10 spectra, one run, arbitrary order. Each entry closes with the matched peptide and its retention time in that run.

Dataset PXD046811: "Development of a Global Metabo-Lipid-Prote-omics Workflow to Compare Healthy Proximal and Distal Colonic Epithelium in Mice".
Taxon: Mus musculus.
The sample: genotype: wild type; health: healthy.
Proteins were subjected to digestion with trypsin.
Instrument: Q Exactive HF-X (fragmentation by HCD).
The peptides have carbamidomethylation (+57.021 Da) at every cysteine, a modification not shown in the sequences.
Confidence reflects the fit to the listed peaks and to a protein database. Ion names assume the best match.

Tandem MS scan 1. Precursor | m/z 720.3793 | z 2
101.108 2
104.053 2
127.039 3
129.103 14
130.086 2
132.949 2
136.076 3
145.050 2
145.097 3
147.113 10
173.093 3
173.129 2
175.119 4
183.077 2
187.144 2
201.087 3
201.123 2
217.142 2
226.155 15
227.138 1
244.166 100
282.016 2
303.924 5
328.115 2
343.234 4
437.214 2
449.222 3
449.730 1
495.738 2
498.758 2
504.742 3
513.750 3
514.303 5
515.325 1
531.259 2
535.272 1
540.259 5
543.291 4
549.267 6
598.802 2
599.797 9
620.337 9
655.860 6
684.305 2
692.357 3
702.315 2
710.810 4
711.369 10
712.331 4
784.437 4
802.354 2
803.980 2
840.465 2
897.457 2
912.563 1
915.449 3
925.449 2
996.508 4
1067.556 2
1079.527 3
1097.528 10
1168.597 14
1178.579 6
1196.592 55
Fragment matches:
147.113,y1 +K
244.166,y2 +P
343.234,y3 +V
515.325,y5 +TA
912.563,y8 +RLQ
514.303,y9^2+ +D
620.337,y11^2+ +PD
655.860,y12^2+ +A
201.087,b2 +EA
684.305,b6
925.449,b8 +LQ
513.750,b9^2+ +T
1097.528,b10 +A
549.267,b10^2+
1196.592,b11 +V
598.802,b11^2+
129.103,y1-H2O
130.086,y1-NH3
226.155,y2-H2O
227.138,y2-NH3
183.077,b2-H2O
504.742,b9-H2O^2+
1079.527,b10-H2O
540.259,b10-H2O^2+
1178.579,b11-H2O
173.093,a2
1168.597,a11
711.369,prec-H2O^2+
328.115,PDD internal
101.108,imm(K)
Putative peptide: EAPDDRLQTAVPK
Confidence in the match: 99%
RT: 47.5 min

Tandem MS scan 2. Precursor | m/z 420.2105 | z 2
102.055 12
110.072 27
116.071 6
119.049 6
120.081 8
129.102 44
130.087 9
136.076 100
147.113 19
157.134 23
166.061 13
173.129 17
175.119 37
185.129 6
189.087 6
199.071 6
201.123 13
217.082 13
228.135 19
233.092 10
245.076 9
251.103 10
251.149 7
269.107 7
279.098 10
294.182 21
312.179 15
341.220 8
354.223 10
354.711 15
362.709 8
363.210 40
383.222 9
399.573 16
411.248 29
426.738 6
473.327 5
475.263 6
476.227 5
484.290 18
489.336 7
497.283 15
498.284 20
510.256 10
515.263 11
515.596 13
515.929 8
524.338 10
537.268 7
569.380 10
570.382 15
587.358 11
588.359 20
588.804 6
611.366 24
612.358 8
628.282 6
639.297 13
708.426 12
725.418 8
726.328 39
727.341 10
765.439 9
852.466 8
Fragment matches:
147.113,y1 +K
294.182,y2 +F
510.256,y4 +TD
639.297,y5 +E
726.328,y6 +S
201.123,b2 +LS
129.102,y1-H2O
130.087,y1-NH3
173.129,a2
102.055,imm(E)
120.081,imm(F)
Putative peptide: LSETDFK
Confidence in the match: 99%
RT: 44.5 min

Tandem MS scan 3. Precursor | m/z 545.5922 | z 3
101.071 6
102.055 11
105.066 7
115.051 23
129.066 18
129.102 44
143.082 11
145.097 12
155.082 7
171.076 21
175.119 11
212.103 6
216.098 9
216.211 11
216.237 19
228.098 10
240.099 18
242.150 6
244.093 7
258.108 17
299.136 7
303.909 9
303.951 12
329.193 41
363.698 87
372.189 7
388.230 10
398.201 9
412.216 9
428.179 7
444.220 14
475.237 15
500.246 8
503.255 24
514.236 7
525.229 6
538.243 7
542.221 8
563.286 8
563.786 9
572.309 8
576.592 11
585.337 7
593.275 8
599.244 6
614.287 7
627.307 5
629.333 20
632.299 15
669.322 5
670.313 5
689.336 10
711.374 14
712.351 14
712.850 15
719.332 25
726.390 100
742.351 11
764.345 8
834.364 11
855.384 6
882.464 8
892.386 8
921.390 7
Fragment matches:
175.119,y1 +R
388.230,y3 +NV
503.255,y4 +D
632.299,y5 +E
719.332,y6 +S
834.364,y7 +D
921.390,y8 +S
525.229,y9^2+ +Q
689.336,y12^2+ +LKS
258.108,b2 +EQ
614.287,y5-H2O
240.099,b2-H2O
102.055,a1
101.071,imm(Q)
Putative peptide: EQLKSQSDSEDNVR
Confidence in the match: 99%
RT: 27.0 min

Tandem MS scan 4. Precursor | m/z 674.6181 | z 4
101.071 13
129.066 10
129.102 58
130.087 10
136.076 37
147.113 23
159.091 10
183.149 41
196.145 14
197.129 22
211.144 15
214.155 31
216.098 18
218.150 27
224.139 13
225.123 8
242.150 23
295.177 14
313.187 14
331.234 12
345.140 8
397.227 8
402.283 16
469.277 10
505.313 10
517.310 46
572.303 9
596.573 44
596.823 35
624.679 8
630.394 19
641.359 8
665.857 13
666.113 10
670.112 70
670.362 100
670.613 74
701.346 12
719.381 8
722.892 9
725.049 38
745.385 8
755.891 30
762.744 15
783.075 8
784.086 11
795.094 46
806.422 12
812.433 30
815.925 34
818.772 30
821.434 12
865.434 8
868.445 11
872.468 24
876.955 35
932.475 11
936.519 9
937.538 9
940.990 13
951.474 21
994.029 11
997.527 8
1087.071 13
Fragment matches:
147.113,y1 +K
218.150,y2 +A
331.234,y3 +I
469.277,y8^2+
722.892,y12^2+
815.925,y14^2+ +GE
872.468,y15^2+ +L
936.519,y16^2+ +K
624.679,y16^3+
994.029,y17^2+ +D
1087.071,y18^2+ +W
725.049,y18^3+
762.744,y19^3+ +I
795.094,y20^3+ +P
596.573,y20^4+
818.772,y21^3+ +A
242.150,b2 +QL
313.187,b3 +A
129.102,y1-H2O
130.087,y1-NH3
224.139,b2-H2O
225.123,b2-NH3
295.177,b3-H2O
505.313,b5-H2O
806.422,b7-H2O
101.071,a1
214.155,a2
670.112,prec-H2O^4+
670.362,prec-NH3^4+
183.149,PI-CO internal
211.144,PI internal
136.076,imm(Y)
159.091,imm(W)
596.823,y20^4+ iso1
670.613,prec-NH3^4+ iso1
Putative peptide: QLAPIWDKLGETYKDHENIIIAK
Confidence in the match: 99%
RT: 90.7 min

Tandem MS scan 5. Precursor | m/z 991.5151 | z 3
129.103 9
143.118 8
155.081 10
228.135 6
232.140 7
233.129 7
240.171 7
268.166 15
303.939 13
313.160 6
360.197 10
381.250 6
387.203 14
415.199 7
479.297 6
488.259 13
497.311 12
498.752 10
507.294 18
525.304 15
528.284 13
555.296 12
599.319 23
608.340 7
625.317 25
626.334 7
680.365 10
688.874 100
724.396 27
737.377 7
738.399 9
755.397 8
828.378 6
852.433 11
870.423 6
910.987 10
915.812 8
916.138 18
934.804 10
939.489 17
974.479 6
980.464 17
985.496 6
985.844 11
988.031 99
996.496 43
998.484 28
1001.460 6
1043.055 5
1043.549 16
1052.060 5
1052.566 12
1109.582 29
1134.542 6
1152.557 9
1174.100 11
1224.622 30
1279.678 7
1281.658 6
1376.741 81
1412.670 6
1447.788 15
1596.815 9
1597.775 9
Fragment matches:
232.140,y2 +GR
360.197,y3 +Q
488.259,y4 +Q
625.317,y5 +H
313.160,y5^2+
738.399,y6 +I
852.433,y7 +N
939.489,y8 +S
996.496,y9 +G
498.752,y9^2+
1109.582,y10 +L
555.296,y10^2+
1279.678,y12 +GL
1376.741,y13 +P
688.874,y13^2+
1447.788,y14 +A
724.396,y14^2+
910.987,y17^2+ +PYL
988.031,y19^2+ +PG
1052.060,y20^2+ +Q
1174.100,y22^2+ +ED
1224.622,y23^2+ +T
228.135,b3 +GLG
525.304,b6 +PSL
755.397,b8 +TE
870.423,b9 +D
998.484,b10 +Q
1152.557,b12 +PG
1412.670,b14 +PY
1596.815,b16 +LA
680.365,y13-NH3^2+
1043.055,y20-H2O^2+
1043.549,y20-NH3^2+
507.294,b6-H2O
608.340,b7-H2O
737.377,b8-H2O
980.464,b10-H2O
1134.542,b12-H2O
143.118,a2
497.311,a6
985.496,prec-H2O^3+
985.844,prec-NH3^3+
155.081,GP internal
268.166,LGP internal
381.250,PGLL internal
415.199,PGPY internal
528.284,PGPYL internal
599.319,PGPYLA internal
1052.566,y20^2+ iso1
Putative peptide: GLGPSLTEDQPGPYLAPGLLGSNIHQQGR
Confidence in the match: 99%
RT: 94.3 min

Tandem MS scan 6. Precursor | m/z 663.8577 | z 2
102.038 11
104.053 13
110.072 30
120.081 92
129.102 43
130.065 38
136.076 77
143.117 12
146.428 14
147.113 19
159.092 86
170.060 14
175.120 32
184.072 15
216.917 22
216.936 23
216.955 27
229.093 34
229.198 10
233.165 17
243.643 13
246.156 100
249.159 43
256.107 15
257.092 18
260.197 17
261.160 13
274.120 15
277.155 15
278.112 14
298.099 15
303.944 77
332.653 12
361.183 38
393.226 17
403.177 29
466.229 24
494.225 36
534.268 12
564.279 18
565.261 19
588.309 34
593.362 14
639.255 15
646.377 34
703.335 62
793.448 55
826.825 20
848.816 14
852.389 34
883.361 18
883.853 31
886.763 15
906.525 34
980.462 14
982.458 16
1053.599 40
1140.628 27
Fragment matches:
147.113,y1 +K
260.197,y2 +L
646.377,y6
793.448,y7 +F
906.525,y8 +L
1053.599,y9 +F
1140.628,y10 +S
274.120,b2 +WS
534.268,b4 +FL
129.102,y1-H2O
256.107,b2-H2O
403.177,b3-H2O
120.081,imm(F)
159.092,imm(W)
Putative peptide: WSFLFSLADLK
Confidence in the match: 99%
RT: 122.5 min

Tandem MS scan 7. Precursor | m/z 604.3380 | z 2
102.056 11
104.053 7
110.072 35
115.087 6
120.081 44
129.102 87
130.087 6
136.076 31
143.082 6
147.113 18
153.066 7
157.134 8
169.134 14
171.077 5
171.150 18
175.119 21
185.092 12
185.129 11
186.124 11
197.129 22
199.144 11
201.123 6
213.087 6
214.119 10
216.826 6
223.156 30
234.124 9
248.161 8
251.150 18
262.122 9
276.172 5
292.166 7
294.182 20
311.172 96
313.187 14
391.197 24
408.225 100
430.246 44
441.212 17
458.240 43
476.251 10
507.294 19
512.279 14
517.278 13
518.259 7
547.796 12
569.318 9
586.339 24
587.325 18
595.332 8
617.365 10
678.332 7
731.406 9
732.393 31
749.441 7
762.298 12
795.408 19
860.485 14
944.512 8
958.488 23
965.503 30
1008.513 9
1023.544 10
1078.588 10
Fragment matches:
175.119,y1 +R
617.365,y5
732.393,y6 +D
860.485,y7 +K
1023.544,y8 +Y
512.279,y8^2+
547.796,y9^2+ +A
185.129,b2 +LA
517.278,b9^2+
408.225,b7-H2O^2+
157.134,a2
595.332,prec-H2O^2+
102.056,imm(E)
136.076,imm(Y)
Putative peptide: LAYKDLEISR
Confidence in the match: 99%
RT: 59.0 min

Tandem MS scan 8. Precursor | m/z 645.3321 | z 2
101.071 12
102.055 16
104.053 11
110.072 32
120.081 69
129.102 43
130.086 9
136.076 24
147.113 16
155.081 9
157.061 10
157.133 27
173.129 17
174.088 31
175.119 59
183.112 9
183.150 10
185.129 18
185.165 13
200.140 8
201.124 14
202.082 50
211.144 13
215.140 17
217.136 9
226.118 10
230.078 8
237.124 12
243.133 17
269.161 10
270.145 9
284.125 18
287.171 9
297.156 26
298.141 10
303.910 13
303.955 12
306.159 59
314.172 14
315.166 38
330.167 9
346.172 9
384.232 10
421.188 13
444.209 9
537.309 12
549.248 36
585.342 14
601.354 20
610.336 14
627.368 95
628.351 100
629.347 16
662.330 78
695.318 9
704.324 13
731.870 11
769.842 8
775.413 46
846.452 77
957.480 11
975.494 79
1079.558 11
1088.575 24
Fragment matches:
175.119,y1 +R
306.159,y2 +M
421.188,y3 +D
549.248,y4 +Q
662.330,y5 +L
775.413,y6 +L
846.452,y7 +A
975.494,y8 +E
1088.575,y9 +L
202.082,b2 +NS
315.166,b3 +L
444.209,b4 +E
957.480,y8-H2O
297.156,b3-H2O
298.141,b3-NH3
174.088,a2
287.171,a3
157.133,AL-CO internal
173.129,SL-CO internal
183.112,SL-H2O internal
185.129,AL internal
201.124,SL internal
215.140,LE-CO internal
243.133,LE internal
314.172,LEA internal
330.167,SLE internal
101.071,imm(Q)
102.055,imm(E)
104.053,imm(M)
Putative peptide: NSLEALLQDMR
Confidence in the match: 99%
RT: 102.6 min

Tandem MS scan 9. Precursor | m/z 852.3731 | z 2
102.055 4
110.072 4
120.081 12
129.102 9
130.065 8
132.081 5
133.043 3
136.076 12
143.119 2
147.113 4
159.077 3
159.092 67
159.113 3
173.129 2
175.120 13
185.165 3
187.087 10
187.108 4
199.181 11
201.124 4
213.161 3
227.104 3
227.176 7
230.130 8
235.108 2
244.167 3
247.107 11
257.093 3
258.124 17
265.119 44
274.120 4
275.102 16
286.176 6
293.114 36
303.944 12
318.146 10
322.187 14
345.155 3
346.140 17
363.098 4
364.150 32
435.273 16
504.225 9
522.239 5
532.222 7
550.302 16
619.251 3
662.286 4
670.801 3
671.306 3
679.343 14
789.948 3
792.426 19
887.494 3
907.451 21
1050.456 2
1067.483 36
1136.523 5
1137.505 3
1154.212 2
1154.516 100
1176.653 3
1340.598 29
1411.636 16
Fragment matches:
175.120,y1 +R
322.187,y2 +F
435.273,y3 +I
550.302,y4 +D
679.343,y5 +E
792.426,y6 +L
907.451,y7 +D
1067.483,y8 +C
1154.516,y9 +S
1340.598,y10 +W
670.801,y10^2+
1411.636,y11 +A
293.114,b2 +EY
364.150,b3 +A
1050.456,y8-NH3
662.286,y10-NH3^2+
275.102,b2-H2O
346.140,b3-H2O
532.222,b4-H2O
619.251,b5-H2O
102.055,a1
265.119,a2
230.130,AW-CO internal
235.108,YA internal
258.124,AW internal
274.120,WS internal
345.155,AWS internal
363.098,SCD internal
120.081,imm(F)
133.043,imm(C(cam))
136.076,imm(Y)
159.092,imm(W)
671.306,y10^2+ iso1
Putative peptide: EYAWSCDLEDIFR
Confidence in the match: 99%
RT: 110.7 min

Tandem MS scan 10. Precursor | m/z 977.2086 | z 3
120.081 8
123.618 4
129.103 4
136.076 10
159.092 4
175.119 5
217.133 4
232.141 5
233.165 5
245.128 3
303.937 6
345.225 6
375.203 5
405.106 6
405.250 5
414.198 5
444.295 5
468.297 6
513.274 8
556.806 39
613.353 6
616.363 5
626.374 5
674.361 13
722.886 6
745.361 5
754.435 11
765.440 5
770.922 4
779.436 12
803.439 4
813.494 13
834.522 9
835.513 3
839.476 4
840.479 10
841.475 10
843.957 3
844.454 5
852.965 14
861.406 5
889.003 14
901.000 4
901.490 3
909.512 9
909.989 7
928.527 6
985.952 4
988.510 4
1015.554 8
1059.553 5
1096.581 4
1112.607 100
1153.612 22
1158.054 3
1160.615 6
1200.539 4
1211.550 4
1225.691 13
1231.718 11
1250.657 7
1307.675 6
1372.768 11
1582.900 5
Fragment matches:
175.119,y1 +R
232.141,y2 +G
345.225,y3 +L
444.295,y4 +V
813.494,y8
928.527,y9 +D
1015.554,y10 +S
1112.607,y11 +P
556.806,y11^2+
1225.691,y12 +L
613.353,y12^2+
1372.768,y13 +F
1582.900,y15 +PI
840.479,y16^2+ +P
889.003,y17^2+ +P
626.374,b5
754.435,b6 +Q
841.475,b7 +S
1096.581,b10 +PTG
1153.612,b11 +G
1250.657,b12 +P
674.361,b13^2+ +P
722.886,b14^2+ +P
779.436,b15^2+ +I
852.965,b16^2+ +F
909.512,b17^2+ +L
770.922,b15-NH3^2+
843.957,b16-H2O^2+
844.454,b16-NH3^2+
901.000,b17-NH3^2+
405.250,PPPI internal
414.198,QSPT internal
120.081,imm(F)
159.092,imm(W)
Putative peptide: GRLWLQSPTGGPPPIFLPSDGQALVLGR
Confidence in the match: 99%
Likely interfering peptide: DECLQFTANALALAMER [z=2] - b3 405.106, y7 803.439, y11 1160.615, y12 1307.675
RT: 111.0 min